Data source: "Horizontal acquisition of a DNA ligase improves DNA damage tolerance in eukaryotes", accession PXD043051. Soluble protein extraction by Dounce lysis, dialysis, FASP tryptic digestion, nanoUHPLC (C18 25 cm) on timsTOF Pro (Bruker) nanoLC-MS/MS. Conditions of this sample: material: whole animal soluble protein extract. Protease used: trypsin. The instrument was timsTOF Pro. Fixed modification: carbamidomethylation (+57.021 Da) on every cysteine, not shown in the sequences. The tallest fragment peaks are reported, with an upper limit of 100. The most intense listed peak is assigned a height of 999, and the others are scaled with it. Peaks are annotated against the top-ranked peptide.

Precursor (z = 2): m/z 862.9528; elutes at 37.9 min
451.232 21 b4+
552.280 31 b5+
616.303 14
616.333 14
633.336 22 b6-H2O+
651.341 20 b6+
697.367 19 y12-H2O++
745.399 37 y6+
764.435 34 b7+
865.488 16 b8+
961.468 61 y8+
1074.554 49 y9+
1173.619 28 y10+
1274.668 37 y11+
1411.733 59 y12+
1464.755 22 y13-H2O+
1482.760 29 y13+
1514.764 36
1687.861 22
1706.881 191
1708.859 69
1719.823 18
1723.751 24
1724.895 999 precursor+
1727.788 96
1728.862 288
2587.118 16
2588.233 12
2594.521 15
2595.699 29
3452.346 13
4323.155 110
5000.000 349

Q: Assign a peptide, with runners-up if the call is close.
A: ELAHTVLTDQTNINR
Match probability: 99%

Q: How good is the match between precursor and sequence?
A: Error in ppm: +3.3 (calculated m/z 862.9499).

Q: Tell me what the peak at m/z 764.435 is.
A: m/z 764.435 is assigned as b7+, that is, the first 7 residues (ELAHTVL), charge 1+.

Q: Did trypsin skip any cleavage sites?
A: Count: 0.

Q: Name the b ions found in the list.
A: b4, b5, b6, b7 and b8.